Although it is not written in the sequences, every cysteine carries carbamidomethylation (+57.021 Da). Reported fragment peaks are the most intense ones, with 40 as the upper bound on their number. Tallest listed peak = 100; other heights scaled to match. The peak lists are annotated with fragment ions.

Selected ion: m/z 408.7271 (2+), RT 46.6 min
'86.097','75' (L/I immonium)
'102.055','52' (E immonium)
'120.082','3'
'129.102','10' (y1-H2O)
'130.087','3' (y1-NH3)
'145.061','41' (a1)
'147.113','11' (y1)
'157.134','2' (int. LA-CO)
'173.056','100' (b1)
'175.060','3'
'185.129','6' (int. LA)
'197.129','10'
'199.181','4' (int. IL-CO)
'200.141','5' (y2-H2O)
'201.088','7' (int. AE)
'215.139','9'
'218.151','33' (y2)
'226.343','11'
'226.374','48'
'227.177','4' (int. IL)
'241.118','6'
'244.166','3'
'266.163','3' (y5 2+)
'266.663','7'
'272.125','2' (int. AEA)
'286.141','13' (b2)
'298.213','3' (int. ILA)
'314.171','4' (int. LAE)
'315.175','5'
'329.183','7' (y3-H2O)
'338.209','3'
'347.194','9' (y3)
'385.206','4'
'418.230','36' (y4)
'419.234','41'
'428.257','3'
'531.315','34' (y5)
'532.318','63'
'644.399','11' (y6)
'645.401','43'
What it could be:
- (+43.01)-EILAEAK 0.75
- (+43.01)-ELLAEAK 0.10
Precursor neutral mass: 815.440 Da

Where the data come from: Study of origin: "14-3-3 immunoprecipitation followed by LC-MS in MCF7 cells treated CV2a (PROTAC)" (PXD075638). The sample was sourced from Homo sapiens. The sample: strain: MCF7; material: cells; extract: pan-14-3-3 immunoprecipitation. Proteolysis was carried out with trypsin. Peptides were fragmented with HCD and the spectra were recorded on Orbitrap Exploris 480.